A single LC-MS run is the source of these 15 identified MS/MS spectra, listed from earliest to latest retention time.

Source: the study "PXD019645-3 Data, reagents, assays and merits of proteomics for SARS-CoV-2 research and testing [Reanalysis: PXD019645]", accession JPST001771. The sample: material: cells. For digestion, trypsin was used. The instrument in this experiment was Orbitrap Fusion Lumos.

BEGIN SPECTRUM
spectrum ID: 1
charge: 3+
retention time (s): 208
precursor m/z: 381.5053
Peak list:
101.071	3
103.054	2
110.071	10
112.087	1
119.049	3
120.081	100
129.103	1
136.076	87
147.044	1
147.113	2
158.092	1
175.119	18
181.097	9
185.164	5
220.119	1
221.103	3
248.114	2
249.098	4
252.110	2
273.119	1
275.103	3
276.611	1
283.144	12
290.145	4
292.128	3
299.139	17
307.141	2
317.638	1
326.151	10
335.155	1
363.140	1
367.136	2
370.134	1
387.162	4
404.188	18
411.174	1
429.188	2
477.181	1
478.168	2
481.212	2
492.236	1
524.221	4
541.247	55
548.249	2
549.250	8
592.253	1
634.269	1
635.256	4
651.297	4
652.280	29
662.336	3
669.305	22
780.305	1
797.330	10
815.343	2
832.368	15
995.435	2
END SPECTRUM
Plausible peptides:
1. FYYQHNDR - very high
Elemental formula: C52H67N15O15
Calculated mass: 1141.4941 Da
Backbone bonds with an ion: 7 of 7
Peak labels:
- 175.12: y1
- 290.15: y2
- 404.19: y3
- 541.25: y4
- 669.31: y5
- 335.16: y5^2+
- 832.37: y6
- 995.44: y7
- 158.09: y1-17
- 273.12: y2-17
- 387.16: y3-17
- 524.22: y4-17
- 651.30: y5-18
- 652.28: y5-17
- 326.15: y5-18^2+
- 815.34: y6-17
- 283.14: a2
- 252.11: int HN
- 292.13: int YQ
- 367.14: int HND
- 429.19: int YQH
- 592.25: int YYQH
- 101.07: imm. Q
- 110.07: imm. H
- 112.09: imm. R-17
- 120.08: imm. F
- 136.08: imm. Y

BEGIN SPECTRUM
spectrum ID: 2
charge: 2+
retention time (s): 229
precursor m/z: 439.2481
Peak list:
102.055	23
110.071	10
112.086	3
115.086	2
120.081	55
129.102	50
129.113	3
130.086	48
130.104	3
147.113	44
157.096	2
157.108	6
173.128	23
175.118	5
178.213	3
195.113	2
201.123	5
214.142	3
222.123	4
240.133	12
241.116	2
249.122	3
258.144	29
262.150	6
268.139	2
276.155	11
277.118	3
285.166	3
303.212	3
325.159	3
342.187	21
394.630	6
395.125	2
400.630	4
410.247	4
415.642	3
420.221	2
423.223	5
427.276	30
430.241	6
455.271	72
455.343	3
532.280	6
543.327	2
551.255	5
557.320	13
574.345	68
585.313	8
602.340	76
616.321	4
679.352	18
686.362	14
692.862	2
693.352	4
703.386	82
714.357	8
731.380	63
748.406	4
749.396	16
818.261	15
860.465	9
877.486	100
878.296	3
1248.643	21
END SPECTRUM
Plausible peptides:
1. RQGLFEK - very high
Elemental formula: C39H64N12O11
Calculated mass: 876.4818 Da
Backbone bonds with an ion: 5 of 6
Peak labels:
- 147.11: y1
- 276.16: y2
- 423.22: y3
- 285.17: b2
- 342.19: b3
- 455.27: b4
- 602.34: b5
- 731.38: b6
- 129.10: y1-18
- 130.09: y1-17
- 258.14: y2-18
- 268.14: b2-17
- 325.16: b3-17
- 585.31: b5-17
- 714.36: b6-17
- 129.11: a1
- 427.28: a4
- 574.35: a5
- 703.39: a6
- 430.24: precursor-18^2+
- 877.49: precursor
- 249.12: int FE-28
- 277.12: int FE
- 102.06: imm. E
- 112.09: imm. R-17
- 120.08: imm. F
- 130.10: y1-18 M+1

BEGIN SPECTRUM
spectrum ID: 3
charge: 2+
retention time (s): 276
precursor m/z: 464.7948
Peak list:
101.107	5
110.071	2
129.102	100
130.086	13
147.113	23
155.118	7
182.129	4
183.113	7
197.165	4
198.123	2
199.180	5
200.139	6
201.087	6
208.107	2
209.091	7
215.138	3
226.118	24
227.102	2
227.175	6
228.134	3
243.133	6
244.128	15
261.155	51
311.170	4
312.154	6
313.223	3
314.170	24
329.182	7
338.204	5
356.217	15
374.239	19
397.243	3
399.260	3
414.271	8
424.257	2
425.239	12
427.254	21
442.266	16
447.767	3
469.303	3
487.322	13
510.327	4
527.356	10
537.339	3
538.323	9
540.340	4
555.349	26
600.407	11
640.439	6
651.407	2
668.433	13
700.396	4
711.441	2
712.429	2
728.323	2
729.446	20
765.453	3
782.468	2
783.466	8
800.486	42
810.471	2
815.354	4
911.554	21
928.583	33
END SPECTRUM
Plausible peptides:
1. KAEILINK - very high
Elemental formula: C42H77N11O12
Calculated mass: 927.5753 Da
Backbone bonds with an ion: 7 of 7
Peak labels:
- 147.11: y1
- 261.16: y2
- 374.24: y3
- 487.32: y4
- 600.41: y5
- 729.45: y6
- 800.49: y7
- 200.14: b2
- 329.18: b3
- 442.27: b4
- 555.35: b5
- 668.43: b6
- 782.47: b7
- 129.10: y1-18
- 130.09: y1-17
- 244.13: y2-17
- 711.44: y6-18
- 712.43: y6-17
- 783.47: y7-17
- 182.13: b2-18
- 183.11: b2-17
- 311.17: b3-18
- 312.15: b3-17
- 424.26: b4-18
- 425.24: b4-17
- 537.34: b5-18
- 538.32: b5-17
- 651.41: b6-17
- 765.45: b7-17
- 101.11: a1
- 414.27: a4
- 527.36: a5
- 640.44: a6
- 928.58: precursor
- 199.18: int IL-28
- 201.09: int AE
- 215.14: int EI-28
- 227.18: int IL
- 228.13: int IN
- 243.13: int EI
- 314.17: int AEI
- 338.20: int EIL-18
- 356.22: int EIL
- 427.25: int AEIL
- 469.30: int EILI

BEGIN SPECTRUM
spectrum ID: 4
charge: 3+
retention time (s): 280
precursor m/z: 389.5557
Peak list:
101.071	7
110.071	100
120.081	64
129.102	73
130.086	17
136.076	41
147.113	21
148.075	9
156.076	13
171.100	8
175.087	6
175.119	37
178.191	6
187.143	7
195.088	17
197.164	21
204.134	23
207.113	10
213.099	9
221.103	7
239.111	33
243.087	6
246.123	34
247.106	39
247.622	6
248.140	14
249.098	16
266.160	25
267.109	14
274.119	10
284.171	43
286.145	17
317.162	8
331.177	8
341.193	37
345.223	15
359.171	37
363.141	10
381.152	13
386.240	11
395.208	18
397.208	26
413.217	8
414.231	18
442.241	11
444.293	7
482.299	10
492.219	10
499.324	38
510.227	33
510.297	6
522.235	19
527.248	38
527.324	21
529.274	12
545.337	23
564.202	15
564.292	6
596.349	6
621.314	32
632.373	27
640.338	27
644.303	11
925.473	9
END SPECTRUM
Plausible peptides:
1. KIDGLLNEHK - very high
Elemental formula: C51H87N15O16
Calculated mass: 1165.6455 Da
Backbone bonds with an ion: 7 of 9
Peak labels:
- 147.11: y1
- 284.17: y2
- 413.22: y3
- 207.11: y3^2+
- 527.25: y4
- 640.34: y5
- 925.47: y8
- 414.23: b4
- 527.32: b5
- 442.24: b8^2+
- 129.10: y1-18
- 130.09: y1-17
- 266.16: y2-18
- 395.21: y3-18
- 510.23: y4-17
- 397.21: b4-17
- 510.30: b5-17
- 386.24: a4
- 499.32: a5
- 363.14: int NEH-18
- 381.15: int NEH
- 110.07: imm. H

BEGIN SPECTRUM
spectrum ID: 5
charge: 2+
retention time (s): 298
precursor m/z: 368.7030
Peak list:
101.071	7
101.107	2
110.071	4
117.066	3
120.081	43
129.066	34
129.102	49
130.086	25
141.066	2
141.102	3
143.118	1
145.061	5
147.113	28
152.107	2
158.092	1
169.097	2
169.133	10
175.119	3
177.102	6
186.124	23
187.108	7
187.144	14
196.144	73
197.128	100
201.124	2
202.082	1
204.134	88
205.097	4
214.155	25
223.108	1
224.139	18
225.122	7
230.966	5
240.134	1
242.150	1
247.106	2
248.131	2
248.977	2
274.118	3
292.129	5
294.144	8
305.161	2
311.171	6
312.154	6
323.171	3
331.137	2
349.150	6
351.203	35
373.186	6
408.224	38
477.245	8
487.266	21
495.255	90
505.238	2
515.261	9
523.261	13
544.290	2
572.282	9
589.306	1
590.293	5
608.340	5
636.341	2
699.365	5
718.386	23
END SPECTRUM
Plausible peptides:
1. QISGFGK - very high
Elemental formula: C33H53N9O10
Calculated mass: 735.3915 Da
Backbone bonds with an ion: 6 of 6
Peak labels:
- 147.11: y1
- 204.13: y2
- 351.20: y3
- 408.22: y4
- 495.26: y5
- 248.13: y5^2+
- 608.34: y6
- 242.15: b2
- 590.29: b6
- 129.10: y1-18
- 130.09: y1-17
- 186.12: y2-18
- 187.11: y2-17
- 477.25: y5-18
- 224.14: b2-18
- 225.12: b2-17
- 311.17: b3-18
- 312.15: b3-17
- 515.26: b5-18
- 572.28: b6-18
- 101.07: a1
- 214.16: a2
- 117.07: int SG-28
- 145.06: int SG
- 177.10: int GF-28
- 201.12: int IS
- 205.10: int GF
- 274.12: int SGF-18
- 292.13: int SGF
- 349.15: int SGFG
- 101.11: imm. K
- 120.08: imm. F

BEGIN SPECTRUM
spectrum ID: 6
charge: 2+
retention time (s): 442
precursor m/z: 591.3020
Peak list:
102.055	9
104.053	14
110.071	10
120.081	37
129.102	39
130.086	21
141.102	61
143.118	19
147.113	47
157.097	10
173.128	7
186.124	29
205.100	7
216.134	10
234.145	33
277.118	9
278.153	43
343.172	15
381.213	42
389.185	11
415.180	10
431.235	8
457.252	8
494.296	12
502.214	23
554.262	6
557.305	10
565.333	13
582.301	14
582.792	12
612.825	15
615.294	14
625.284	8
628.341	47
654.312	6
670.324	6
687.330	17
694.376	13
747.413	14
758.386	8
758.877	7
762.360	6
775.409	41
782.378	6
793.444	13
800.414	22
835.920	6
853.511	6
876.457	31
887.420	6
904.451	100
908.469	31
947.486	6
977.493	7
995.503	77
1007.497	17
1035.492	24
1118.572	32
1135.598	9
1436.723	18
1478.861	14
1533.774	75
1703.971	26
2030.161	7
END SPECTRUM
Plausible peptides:
1. RADTLAFEMK - very high
Elemental formula: C51H84N14O16S
Calculated mass: 1180.5910 Da
Backbone bonds with an ion: 6 of 9
Peak labels:
- 147.11: y1
- 278.15: y2
- 554.26: y4
- 343.17: b3
- 557.31: b5
- 628.34: b6
- 775.41: b7
- 904.45: b8
- 1035.49: b9
- 129.10: y1-18
- 130.09: y1-17
- 389.19: y3-18
- 758.39: b7-17
- 887.42: b8-17
- 747.41: a7
- 876.46: a8
- 1007.50: a9
- 582.30: precursor-18^2+
- 582.79: precursor-17^2+
- 102.06: imm. E
- 104.05: imm. M
- 120.08: imm. F

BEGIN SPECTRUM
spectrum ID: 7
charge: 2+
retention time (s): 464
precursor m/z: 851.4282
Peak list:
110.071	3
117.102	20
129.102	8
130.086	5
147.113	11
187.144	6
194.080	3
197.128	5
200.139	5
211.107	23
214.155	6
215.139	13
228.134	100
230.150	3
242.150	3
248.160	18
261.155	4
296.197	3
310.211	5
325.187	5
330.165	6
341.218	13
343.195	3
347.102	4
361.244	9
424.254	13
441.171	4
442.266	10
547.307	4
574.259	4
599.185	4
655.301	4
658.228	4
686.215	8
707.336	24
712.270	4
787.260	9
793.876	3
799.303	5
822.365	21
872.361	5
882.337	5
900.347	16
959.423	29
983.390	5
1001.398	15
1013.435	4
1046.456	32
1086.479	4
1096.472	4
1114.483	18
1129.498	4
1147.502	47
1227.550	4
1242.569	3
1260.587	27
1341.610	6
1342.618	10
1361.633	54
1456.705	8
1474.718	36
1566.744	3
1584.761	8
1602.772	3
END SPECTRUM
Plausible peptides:
1. VQITLTSHDC(+57.02)GELTK - very high
Elemental formula: C71H120N20O26S
Calculated mass: 1700.8403 Da
Backbone bonds with an ion: 13 of 14
Peak labels:
- 147.11: y1
- 248.16: y2
- 361.24: y3
- 547.31: y5
- 707.34: y6
- 822.37: y7
- 959.42: y8
- 1046.46: y9
- 1147.50: y10
- 574.26: y10^2+
- 1260.59: y11
- 1361.63: y12
- 1474.72: y13
- 1602.77: y14
- 228.13: b2
- 341.22: b3
- 442.27: b4
- 1341.61: b12
- 129.10: y1-18
- 130.09: y1-17
- 230.15: y2-18
- 1129.50: y10-18
- 1242.57: y11-18
- 1456.71: y13-18
- 1584.76: y14-18
- 211.11: b2-17
- 424.25: b4-18
- 200.14: a2
- 187.14: int IT-28
- 197.13: int IT-18
- 214.16: int QI-28
- 215.14: int IT
- 242.15: int QI
- 325.19: int QIT-18
- 343.20: int QIT
- 347.10: int C(+57.02)GE
- 441.17: int TSHD
- 110.07: imm. H
- 1342.62: b12 M+1

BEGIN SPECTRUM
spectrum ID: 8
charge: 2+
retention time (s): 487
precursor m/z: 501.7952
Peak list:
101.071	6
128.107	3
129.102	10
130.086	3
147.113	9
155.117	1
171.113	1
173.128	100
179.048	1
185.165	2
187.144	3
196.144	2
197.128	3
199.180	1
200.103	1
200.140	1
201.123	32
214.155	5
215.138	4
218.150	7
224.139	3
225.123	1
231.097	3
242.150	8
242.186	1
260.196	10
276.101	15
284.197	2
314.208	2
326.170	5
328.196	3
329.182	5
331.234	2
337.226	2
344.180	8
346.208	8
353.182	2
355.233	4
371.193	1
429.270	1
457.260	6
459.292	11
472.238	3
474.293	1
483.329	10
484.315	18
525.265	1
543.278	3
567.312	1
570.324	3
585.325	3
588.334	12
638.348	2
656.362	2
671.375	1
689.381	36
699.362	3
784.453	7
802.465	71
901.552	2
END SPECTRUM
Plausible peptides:
1. TVLTELQAK - very high
Elemental formula: C44H79N11O15
Calculated mass: 1001.5757 Da
Backbone bonds with an ion: 7 of 8
Peak labels:
- 147.11: y1
- 218.15: y2
- 346.21: y3
- 459.29: y4
- 588.33: y5
- 689.38: y6
- 802.47: y7
- 201.12: b2
- 314.21: b3
- 129.10: y1-18
- 130.09: y1-17
- 200.14: y2-18
- 328.20: y3-18
- 329.18: y3-17
- 570.32: y5-18
- 671.38: y6-18
- 784.45: y7-18
- 173.13: a2
- 187.14: int LT-28
- 197.13: int LT-18
- 200.10: int QA
- 214.16: int LQ-28
- 215.14: int LT
- 231.10: int TE
- 242.15: int LQ
- 326.17: int LTE-18
- 344.18: int LTE
- 353.18: int ELQ-18
- 371.19: int ELQ
- 472.24: int TELQ
- 101.07: imm. Q

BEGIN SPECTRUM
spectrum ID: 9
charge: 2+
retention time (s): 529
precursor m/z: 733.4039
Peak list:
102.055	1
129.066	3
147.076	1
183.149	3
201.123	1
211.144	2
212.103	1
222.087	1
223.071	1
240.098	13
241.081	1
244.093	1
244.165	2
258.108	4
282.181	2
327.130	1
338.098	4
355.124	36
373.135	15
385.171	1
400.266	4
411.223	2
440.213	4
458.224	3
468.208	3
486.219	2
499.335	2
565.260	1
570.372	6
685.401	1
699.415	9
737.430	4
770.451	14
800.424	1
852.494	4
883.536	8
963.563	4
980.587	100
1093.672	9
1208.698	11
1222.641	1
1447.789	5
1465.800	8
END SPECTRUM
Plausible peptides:
1. EQDLPLAEAVRPK - very high
Elemental formula: C64H108N18O21
Calculated mass: 1464.7936 Da
Backbone bonds with an ion: 10 of 12
Peak labels:
- 244.17: y2
- 400.27: y3
- 499.34: y4
- 570.37: y5
- 699.42: y6
- 770.45: y7
- 883.54: y8
- 980.59: y9
- 1093.67: y10
- 1208.70: y11
- 258.11: b2
- 373.14: b3
- 486.22: b4
- 1222.64: b11
- 963.56: y9-17
- 240.10: b2-18
- 241.08: b2-17
- 355.12: b3-18
- 468.21: b4-18
- 565.26: b5-18
- 102.06: a1
- 458.22: a4
- 1465.80: precursor
- 183.15: int LP-28
- 211.14: int LP
- 244.09: int QD
- 282.18: int PLA
- 411.22: int PLAE

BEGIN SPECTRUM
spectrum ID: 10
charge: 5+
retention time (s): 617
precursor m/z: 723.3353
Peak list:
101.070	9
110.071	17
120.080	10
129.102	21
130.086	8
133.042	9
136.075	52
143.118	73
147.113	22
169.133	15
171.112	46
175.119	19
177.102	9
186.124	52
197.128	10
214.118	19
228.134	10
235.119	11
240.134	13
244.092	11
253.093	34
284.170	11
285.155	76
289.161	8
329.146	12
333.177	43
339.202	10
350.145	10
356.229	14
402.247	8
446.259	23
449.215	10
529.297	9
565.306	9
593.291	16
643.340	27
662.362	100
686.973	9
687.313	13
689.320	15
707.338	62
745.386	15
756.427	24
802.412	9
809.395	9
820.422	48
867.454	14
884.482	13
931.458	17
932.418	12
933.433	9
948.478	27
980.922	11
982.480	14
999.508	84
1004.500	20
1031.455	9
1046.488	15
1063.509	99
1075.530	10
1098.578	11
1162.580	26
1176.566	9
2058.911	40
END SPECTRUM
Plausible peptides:
1. VPHDPVALEEHFRDDDEGPVSNQGYM(+15.99)PYLNR - high
Elemental formula: C157H230N44O53S
Calculated mass: 3611.6376 Da
Backbone bonds with an ion: 9 of 30
Peak labels:
- 175.12: y1
- 289.16: y2
- 402.25: y3
- 565.31: y4
- 662.36: y5
- 809.40: y6
- 197.13: b2
- 449.22: b4
- 2058.91: b18
- 686.97: b18^3+
- 169.13: a2
- 350.15: int PHD
- 101.07: imm. Q
- 110.07: imm. H
- 120.08: imm. F
- 136.08: imm. Y
- 687.31: b18^3+ M+1

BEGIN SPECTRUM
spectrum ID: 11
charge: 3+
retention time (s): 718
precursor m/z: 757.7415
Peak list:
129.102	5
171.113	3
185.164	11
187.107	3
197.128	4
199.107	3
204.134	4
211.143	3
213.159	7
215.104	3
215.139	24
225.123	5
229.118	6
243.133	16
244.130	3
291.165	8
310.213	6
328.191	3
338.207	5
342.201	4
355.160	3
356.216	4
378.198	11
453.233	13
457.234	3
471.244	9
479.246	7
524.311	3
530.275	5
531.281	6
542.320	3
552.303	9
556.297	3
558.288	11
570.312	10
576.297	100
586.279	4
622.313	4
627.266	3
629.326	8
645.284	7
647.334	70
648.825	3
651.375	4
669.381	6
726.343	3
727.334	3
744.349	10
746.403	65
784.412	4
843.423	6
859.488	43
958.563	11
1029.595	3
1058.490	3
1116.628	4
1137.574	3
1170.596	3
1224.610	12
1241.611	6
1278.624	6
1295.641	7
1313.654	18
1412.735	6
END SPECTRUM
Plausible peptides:
1. ELLDVVDKNESAVIVAPTSSGK - very high
Elemental formula: C98H167N25O36
Calculated mass: 2270.2006 Da
Backbone bonds with an ion: 17 of 21
Peak labels:
- 204.13: y2
- 291.17: y3
- 378.20: y4
- 479.25: y5
- 576.30: y6
- 647.33: y7
- 746.40: y8
- 859.49: y9
- 958.56: y10
- 1029.60: y11
- 1116.63: y12
- 243.13: b2
- 356.22: b3
- 471.24: b4
- 570.31: b5
- 669.38: b6
- 784.41: b7
- 1313.65: b12
- 1412.74: b13
- 129.10: y1-18
- 187.11: y2-17
- 558.29: y6-18
- 629.33: y7-18
- 225.12: b2-18
- 338.21: b3-18
- 453.23: b4-18
- 552.30: b5-18
- 651.38: b6-18
- 1137.57: b10-18
- 1224.61: b11-18
- 1295.64: b12-18
- 648.83: b12-17^2+
- 215.14: a2
- 542.32: a5
- 171.11: int AV
- 185.16: int VI-28
- 199.11: int PT
- 213.16: int VI
- 215.10: int DV
- 229.12: int LD
- 244.13: int DK
- 342.20: int LLD

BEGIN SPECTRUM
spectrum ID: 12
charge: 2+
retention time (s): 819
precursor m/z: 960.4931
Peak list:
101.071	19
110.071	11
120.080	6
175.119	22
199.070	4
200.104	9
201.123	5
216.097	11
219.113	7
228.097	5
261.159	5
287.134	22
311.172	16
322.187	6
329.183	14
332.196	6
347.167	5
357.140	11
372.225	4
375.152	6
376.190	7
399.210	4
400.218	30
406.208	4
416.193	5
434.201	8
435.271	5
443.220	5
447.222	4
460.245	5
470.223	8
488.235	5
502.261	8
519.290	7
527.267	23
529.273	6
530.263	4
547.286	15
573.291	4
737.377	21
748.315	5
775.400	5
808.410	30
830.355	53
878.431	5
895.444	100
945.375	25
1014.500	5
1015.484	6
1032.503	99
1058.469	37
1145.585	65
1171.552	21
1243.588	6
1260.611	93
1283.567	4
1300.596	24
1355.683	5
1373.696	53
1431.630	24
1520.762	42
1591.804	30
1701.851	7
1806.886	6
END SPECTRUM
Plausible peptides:
1. LSQAFIDLHSAGNMLFR - very high
Elemental formula: C86H134N24O24S
Calculated mass: 1918.9724 Da
Backbone bonds with an ion: 14 of 16
Peak labels:
- 175.12: y1
- 322.19: y2
- 435.27: y3
- 737.38: y6
- 808.41: y7
- 895.44: y8
- 1032.50: y9
- 1145.59: y10
- 573.29: y10^2+
- 1260.61: y11
- 1373.70: y12
- 1520.76: y13
- 1591.80: y14
- 1806.89: y16
- 201.12: b2
- 329.18: b3
- 400.22: b4
- 547.29: b5
- 775.40: b7
- 1014.50: y9-18
- 1015.48: y9-17
- 1243.59: y11-17
- 1355.68: y12-18
- 1701.85: y15-18
- 311.17: b3-18
- 529.27: b5-18
- 530.26: b5-17
- 372.23: a4
- 519.29: a5
- 200.10: int QA
- 216.10: int SQ
- 219.11: int AF
- 261.16: int FI
- 287.13: int SQA
- 332.20: int AFI
- 416.19: int GNML
- 434.20: int SQAF
- 447.22: int AFID
- 101.07: imm. Q
- 110.07: imm. H
- 120.08: imm. F
Looks chimeric with: TGSELMEILDGMDQSHR, charge 2, m/z 959.93; its peaks: b4 375.15, y3 399.21, b5 488.24, y4 527.27, b7 748.32, y7 830.36, y9 1058.47, y10 1171.55, y11 1300.60, y12 1431.63

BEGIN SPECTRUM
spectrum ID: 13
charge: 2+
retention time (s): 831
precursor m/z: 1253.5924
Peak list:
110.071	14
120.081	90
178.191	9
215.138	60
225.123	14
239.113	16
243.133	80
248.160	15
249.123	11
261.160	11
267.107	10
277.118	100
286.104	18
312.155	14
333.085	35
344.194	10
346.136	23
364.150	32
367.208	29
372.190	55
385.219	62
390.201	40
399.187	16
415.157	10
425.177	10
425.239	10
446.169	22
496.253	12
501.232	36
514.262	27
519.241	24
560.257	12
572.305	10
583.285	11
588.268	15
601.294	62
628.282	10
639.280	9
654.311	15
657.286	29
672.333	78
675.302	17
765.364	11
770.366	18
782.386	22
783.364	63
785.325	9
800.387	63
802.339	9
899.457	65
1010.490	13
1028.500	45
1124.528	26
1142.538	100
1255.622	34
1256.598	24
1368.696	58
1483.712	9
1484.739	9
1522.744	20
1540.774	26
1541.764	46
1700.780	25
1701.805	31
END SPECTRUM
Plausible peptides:
1. ELFESSLC(+57.02)GDLLNEVQASEHTK - very high
Elemental formula: C106H168N28O40S
Calculated mass: 2505.1693 Da
Backbone bonds with an ion: 17 of 21
Peak labels:
- 248.16: y2
- 385.22: y3
- 514.26: y4
- 601.29: y5
- 672.33: y6
- 800.39: y7
- 899.46: y8
- 1028.50: y9
- 1142.54: y10
- 1255.62: y11
- 1368.70: y12
- 1483.71: y13
- 1540.77: y14
- 1700.78: y15
- 243.13: b2
- 390.20: b3
- 519.24: b4
- 367.21: y3-18
- 496.25: y4-18
- 583.29: y5-18
- 654.31: y6-18
- 782.39: y7-18
- 783.36: y7-17
- 1010.49: y9-18
- 1124.53: y10-18
- 1522.74: y14-18
- 225.12: b2-18
- 372.19: b3-18
- 501.23: b4-18
- 588.27: b5-18
- 675.30: b6-18
- 215.14: a2
- 239.11: int HT
- 249.12: int FE-28
- 261.16: int LF
- 267.11: int EH
- 277.12: int FE
- 333.09: int C(+57.02)GD
- 346.14: int FES-18
- 364.15: int FES
- 425.18: int ASEH
- 446.17: int LC(+57.02)GD
- 110.07: imm. H
- 120.08: imm. F

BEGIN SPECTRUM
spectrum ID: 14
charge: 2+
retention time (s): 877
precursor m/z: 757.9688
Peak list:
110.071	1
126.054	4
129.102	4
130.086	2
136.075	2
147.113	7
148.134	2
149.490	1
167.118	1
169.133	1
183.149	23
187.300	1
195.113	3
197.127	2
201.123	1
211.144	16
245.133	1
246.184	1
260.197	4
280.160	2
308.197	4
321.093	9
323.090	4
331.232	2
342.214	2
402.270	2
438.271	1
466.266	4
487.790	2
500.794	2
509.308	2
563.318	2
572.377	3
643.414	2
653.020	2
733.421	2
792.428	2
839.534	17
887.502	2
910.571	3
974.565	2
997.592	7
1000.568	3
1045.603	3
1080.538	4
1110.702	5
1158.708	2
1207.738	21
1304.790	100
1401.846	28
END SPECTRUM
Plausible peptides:
1. LPPPLSAPVAGLAALK - very high
Elemental formula: C72H123N17O18
Calculated mass: 1513.9232 Da
Backbone bonds with an ion: 11 of 15
Peak labels:
- 147.11: y1
- 260.20: y2
- 331.23: y3
- 402.27: y4
- 572.38: y6
- 643.41: y7
- 839.53: y9
- 910.57: y10
- 1207.74: y13
- 1304.79: y14
- 1401.85: y15
- 211.14: b2
- 308.20: b3
- 129.10: y1-18
- 130.09: y1-17
- 183.15: a2
- 167.12: int PP-28
- 169.13: int PV-28
- 195.11: int PP
- 197.13: int PV
- 201.12: int LS
- 438.27: int PVAGL
- 466.27: int PPLSA
- 509.31: int PVAGLA
- 563.32: int PPPLSA

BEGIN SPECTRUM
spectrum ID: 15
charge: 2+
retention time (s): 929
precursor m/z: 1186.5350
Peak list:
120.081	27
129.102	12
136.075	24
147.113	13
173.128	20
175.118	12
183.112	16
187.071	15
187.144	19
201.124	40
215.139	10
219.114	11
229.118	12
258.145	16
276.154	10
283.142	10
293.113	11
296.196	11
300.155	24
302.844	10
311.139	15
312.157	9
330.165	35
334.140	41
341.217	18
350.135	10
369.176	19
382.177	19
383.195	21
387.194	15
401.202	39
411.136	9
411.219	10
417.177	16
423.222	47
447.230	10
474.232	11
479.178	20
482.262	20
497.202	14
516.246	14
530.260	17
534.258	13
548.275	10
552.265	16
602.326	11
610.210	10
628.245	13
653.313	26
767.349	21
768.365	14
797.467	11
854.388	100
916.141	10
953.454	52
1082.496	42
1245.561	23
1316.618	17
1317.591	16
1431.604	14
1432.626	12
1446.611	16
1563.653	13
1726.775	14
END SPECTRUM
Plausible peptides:
1. VTIDAFYMDAYEVSNTEFEK - very high
Elemental formula: C107H154N22O37S
Calculated mass: 2371.0566 Da
Backbone bonds with an ion: 11 of 19
Peak labels:
- 147.11: y1
- 276.15: y2
- 423.22: y3
- 552.27: y4
- 653.31: y5
- 767.35: y6
- 854.39: y7
- 953.45: y8
- 1082.50: y9
- 1245.56: y10
- 201.12: b2
- 129.10: y1-18
- 258.15: y2-18
- 534.26: y4-18
- 183.11: b2-18
- 296.20: b3-18
- 411.22: b4-18
- 482.26: b5-18
- 173.13: a2
- 187.07: int DA
- 187.14: int TI-28
- 215.14: int TI
- 219.11: int AF
- 229.12: int ID
- 283.14: int FY-28
- 293.11: int YE
- 300.16: int IDA
- 311.14: int FY
- 312.16: int TID-18
- 330.17: int TID
- 334.14: int DAF
- 350.14: int DAY
- 382.18: int AFY
- 401.20: int TIDA
- 479.18: int DAYE
- 497.20: int DAFY
- 120.08: imm. F
- 136.08: imm. Y